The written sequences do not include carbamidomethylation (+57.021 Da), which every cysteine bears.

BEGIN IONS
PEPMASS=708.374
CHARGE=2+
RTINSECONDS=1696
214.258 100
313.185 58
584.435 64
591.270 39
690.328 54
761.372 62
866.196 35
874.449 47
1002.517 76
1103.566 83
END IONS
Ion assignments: b3 = 313.19 | y4 = 591.27 | y5 = 690.33 | y6 = 761.37 | y7 = 874.45 | y8 = 1002.52 | y9 = 1103.57
Sequence: AAK(ac)TQLAVCQQR - 98%
PTMs: acetylation on K3; Formula: C58H102N20O19S; Calculated monoisotopic mass: 1414.7351 Da; Backbone bonds with an ion: 6 of 11; Residues the ladder does not order: A1-K3, C9-R12

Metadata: Material from Homo sapiens was analysed. Recorded for this sample: strain: HepG2; material: cells; health: hepatoblastoma; genotype: wild type; extract: lysine acetylation peptide enrichment (pan anti-Kac). Cleaved with trypsin. The peptide ions were fragmented by HCD; the mass spectrometer was Q Exactive HF.